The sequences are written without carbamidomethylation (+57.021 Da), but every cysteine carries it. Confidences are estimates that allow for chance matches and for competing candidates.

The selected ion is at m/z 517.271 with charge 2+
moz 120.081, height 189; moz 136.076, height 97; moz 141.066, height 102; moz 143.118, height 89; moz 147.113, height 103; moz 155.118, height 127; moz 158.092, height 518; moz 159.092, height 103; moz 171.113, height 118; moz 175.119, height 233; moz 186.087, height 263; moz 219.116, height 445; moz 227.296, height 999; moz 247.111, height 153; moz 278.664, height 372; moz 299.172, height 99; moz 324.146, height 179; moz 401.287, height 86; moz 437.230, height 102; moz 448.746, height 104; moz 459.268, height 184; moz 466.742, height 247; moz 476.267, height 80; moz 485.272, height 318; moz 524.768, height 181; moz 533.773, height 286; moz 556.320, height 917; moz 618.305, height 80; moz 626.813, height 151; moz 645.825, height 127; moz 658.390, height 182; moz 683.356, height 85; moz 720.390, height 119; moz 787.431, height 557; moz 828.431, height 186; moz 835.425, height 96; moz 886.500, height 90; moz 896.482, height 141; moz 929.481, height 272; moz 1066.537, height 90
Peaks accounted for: y1 at 175.12, y3 at 401.29, y5 at 658.39, y6 at 787.43, y7 at 886.50, b2 at 247.11, y1-NH3 at 158.09, a2 at 219.12, parent-CH4SO(2+) at 485.27
Sequence: M[+15.9949]VEEQLIR
Confidence in the match: very high
Modifications: oxidation on M1
Elemental formula: C43H76N12O15S
Calculated mass: 1032.5274 Da
Matched intensity: 29%
Bonds covered: 5 of 7
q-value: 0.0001
Source protein: Chondroitin sulfate proteoglycan 4 (CSPG4, Q6UVK1)
Position in protein: 1424-1431
Stretches of unproven order: E4-Q5
Probable second peptide in the scan: NALWHTGNTPGQVR (3+), giving b2 at 186.09, b3 at 299.17, y4 at 459.27, y5 at 556.32, y8 at 828.43, y9 at 929.48, y10 at 1066.54

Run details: The material is from Homo sapiens. Protease used: trypsin. Instrument = Orbitrap Exploris 480; fragmentation = HCD.